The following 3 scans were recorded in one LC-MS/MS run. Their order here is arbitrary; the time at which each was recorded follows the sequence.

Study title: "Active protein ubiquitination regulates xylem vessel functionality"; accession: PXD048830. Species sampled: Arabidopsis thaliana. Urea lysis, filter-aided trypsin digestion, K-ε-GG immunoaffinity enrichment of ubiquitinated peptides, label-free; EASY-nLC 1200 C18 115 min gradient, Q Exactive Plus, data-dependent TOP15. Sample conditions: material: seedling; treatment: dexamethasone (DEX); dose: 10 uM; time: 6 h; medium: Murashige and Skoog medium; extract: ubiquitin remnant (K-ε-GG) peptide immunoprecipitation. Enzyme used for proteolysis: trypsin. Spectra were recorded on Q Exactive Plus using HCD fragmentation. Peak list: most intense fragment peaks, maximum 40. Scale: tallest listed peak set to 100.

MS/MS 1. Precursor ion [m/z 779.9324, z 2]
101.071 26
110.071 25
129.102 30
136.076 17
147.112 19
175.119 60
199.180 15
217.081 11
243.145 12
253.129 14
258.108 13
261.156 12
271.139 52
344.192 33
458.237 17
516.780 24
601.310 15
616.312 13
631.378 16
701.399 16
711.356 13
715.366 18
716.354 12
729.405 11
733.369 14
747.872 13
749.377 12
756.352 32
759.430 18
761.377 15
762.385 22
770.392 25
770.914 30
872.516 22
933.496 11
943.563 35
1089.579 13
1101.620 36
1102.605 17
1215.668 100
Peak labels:
- 175.119: y1
- 631.378: y5
- 759.430: y6
- 872.516: y7
- 943.563: y8
- 1101.620: y10
- 1215.668: y11
- 729.405: y12++
- 344.192: b2
- 458.237: b3
- 616.312: b5
- 770.914: precursor-H2O++
- 101.071: imm(Q)
Proposed peptide: TK(+114.04)NGTALQTELIR (99%)
Elution time: 37.3 minutes

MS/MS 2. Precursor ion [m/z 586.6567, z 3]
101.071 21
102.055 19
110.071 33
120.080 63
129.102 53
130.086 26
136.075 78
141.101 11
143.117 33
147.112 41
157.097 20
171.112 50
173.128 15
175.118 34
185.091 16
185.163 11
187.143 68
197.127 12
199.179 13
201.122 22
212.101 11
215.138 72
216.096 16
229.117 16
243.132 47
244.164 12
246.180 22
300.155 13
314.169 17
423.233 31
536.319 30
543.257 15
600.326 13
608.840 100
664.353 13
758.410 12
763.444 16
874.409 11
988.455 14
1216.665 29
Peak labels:
- 175.118: y1
- 423.233: y3
- 536.319: y4
- 763.444: y6
- 1216.665: y9
- 608.840: y9++
- 758.410: y12++
- 243.132: b2
- 314.169: b3
- 600.326: y9-NH3++
- 664.353: y10-H2O++
- 215.138: a2
- 143.117: internal-AV-CO
- 171.112: internal-AV
- 201.122: internal-VE-CO
- 212.101: internal-PN
- 229.117: internal-VE
- 300.155: internal-EAV
- 102.055: imm(E)
- 120.080: imm(F)
Proposed peptide: IEAVEPNK(+114.04)NLITFR (99%)
Elution time: 64.1 minutes

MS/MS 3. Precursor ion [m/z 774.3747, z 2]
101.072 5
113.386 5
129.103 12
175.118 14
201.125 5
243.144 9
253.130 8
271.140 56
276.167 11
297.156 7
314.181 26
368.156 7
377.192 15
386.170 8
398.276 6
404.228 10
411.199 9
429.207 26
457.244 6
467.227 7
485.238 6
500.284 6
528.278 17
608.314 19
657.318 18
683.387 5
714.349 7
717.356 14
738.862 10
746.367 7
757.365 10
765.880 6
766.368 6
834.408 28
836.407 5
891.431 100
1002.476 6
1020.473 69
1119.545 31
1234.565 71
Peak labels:
- 175.118: y1
- 276.167: y2
- 404.228: y3
- 608.314: y5
- 834.408: y7
- 891.431: y8
- 1020.473: y9
- 1119.545: y10
- 1234.565: y11
- 738.862: y12++
- 314.181: b2
- 429.207: b3
- 528.278: b4
- 657.318: b5
- 714.349: b6
- 1002.476: y9-H2O
- 297.156: b2-NH3
- 411.199: b3-H2O
- 500.284: a4
- 457.244: internal-K(+114.04)DV
- 101.072: imm(Q)
Proposed peptide: AK(+114.04)DVEGPEGFQTR (99%)
Elution time: 27.7 minutes